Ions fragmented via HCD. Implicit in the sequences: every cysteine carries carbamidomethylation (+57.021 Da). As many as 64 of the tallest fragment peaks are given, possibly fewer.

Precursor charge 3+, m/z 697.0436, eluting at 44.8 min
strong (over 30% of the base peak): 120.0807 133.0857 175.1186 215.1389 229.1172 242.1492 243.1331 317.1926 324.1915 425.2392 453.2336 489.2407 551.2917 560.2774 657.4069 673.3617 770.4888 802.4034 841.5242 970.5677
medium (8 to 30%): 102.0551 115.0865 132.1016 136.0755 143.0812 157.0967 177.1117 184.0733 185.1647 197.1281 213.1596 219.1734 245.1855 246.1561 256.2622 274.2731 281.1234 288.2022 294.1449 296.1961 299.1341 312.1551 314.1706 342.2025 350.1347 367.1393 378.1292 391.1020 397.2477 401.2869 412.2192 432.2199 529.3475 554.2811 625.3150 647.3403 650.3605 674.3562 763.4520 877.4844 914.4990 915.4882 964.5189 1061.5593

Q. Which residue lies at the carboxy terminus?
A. Arginine [R].

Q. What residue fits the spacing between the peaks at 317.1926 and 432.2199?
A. Gap: 115.0273 | Match: asparagine (N) with deamidation | Residue mass: 115.0269

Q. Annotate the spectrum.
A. immonium E (102.0551), a2 (115.0865), immonium Y (136.0755), b2 (143.0812), y1 (175.1186), b3 (242.1492), y2 (246.1561), int. AEI (314.1706), y3 (317.1926), int. VLE-H2O (324.1915), int. VLE (342.2025), y4 (432.2199), y5 (489.2407), y6 (560.2774), b6 (647.3403), y7 (673.3617), y8 (802.4034), b9-H2O (914.4990), y9 (915.4882), b10 (1061.5593)

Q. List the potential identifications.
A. AAVLEYLTAEILELAGN(deam)AAR
Confidence: secure
Other possibilities: none